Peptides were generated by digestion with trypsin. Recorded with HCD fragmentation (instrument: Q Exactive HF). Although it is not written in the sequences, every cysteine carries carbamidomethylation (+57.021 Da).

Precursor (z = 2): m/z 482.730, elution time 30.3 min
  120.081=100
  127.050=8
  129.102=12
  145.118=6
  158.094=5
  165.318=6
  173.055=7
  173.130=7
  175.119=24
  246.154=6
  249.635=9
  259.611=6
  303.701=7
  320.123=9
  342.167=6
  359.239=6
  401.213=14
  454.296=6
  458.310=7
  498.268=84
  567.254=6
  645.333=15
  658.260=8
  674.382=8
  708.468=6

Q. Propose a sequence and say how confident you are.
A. GDFFPPER
Confidence in the match: 0.99

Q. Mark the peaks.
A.
120.081  Imm-F
158.094  y1-17
173.055  b2
175.119  y1
249.635  y4(2+)
320.123  b3
401.213  y3
498.268  y4
645.333  y5